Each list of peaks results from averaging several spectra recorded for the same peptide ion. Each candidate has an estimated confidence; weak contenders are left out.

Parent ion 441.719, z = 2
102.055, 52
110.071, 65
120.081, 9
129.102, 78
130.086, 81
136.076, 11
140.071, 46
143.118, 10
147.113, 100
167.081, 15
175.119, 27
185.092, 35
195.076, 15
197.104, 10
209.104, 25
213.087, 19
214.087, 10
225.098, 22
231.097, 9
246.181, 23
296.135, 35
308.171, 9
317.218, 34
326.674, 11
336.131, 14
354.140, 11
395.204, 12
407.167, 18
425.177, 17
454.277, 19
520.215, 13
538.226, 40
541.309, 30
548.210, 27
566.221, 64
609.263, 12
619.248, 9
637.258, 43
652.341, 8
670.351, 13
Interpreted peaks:
- imm. E, 102.055
- imm. H, 110.071
- y1-H2O, 129.102
- y1-NH3, 130.086
- y1, 147.113
- a2, 185.092
- b2-H2O, 195.076
- int(SH-CO), 197.104
- int(HA), 209.104
- b2, 213.087
- int(SH), 225.098
- int(TE), 231.097
- y2, 246.181
- int(SHA), 296.135
- int(HAV), 308.171
- y3, 317.218
- y6-H2O++, 326.674
- int(ESH-H2O), 336.131
- int(ESH), 354.140
- int(SHAV), 395.204
- int(ESHA), 425.177
- y4, 454.277
- a5, 538.226
- y5, 541.309
- b5-H2O, 548.210
- b5, 566.221
- a6, 609.263
- b6-H2O, 619.248
- b6, 637.258
- y6-H2O, 652.341
- y6, 670.351
Candidate: Q(-17.03)TESHAVK (0.99)
Explained intensity: 86%
Cleavages seen: 6 of 7
Protein: Uridine phosphorylase (udp, P12758)
Location: 236-243
Protein's organism: Escherichia coli
Order taken from the database: Q1-T2

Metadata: The analysed material came from Escherichia coli. Fragmentation technique: HCD.